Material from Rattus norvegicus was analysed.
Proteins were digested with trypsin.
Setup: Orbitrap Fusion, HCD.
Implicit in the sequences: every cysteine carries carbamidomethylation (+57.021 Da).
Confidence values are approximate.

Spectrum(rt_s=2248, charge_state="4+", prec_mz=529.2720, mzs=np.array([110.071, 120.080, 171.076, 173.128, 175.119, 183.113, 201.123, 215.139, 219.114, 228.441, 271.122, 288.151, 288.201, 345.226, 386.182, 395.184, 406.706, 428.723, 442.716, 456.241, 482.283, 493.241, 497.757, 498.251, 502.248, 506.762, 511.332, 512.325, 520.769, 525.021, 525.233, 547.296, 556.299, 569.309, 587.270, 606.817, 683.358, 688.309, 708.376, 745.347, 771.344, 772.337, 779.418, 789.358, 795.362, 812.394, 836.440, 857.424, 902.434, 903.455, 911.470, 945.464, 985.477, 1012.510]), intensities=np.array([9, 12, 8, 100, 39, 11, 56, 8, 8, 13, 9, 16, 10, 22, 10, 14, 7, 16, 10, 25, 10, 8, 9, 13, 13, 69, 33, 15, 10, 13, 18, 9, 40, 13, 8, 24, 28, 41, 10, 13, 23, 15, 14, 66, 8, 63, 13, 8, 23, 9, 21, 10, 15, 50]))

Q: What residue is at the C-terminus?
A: Arginine (R).

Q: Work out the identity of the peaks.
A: y1+ at 175.119; y2+ at 288.201; y3+ at 345.226; y4+ at 482.283; y5+ at 569.309; y6+ at 683.358; y7+ at 812.394; y7++ at 406.706; y8+ at 911.470; y8++ at 456.241; y9+ at 1012.510; y9++ at 506.762; y10++ at 556.299; y11++ at 606.817; b2+ at 288.151; b6+ at 688.309; b7+ at 789.358; b7++ at 395.184; b8+ at 902.434; b9++ at 502.248; y7-NH3+ at 795.362; y9-H2O++ at 497.757; y9-NH3++ at 498.251; y10-H2O++ at 547.296; b2-NH3+ at 271.122; b7-H2O+ at 771.344; b7-NH3+ at 772.337; b7-H2O++ at 386.182; b8-H2O++ at 442.716; b9-H2O+ at 985.477; b9-H2O++ at 493.241; precursor-NH3++++ at 525.021; int(TV-CO) at 173.128; int(TV-H2O) at 183.113; int(TV) at 201.123; int(TL) at 215.139; imm H at 110.071

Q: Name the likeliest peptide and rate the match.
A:
1. MRPSTDTLTVTVENSHGLR (99%)

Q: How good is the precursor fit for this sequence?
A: Calc. m/z 529.2719, error +0.1 ppm.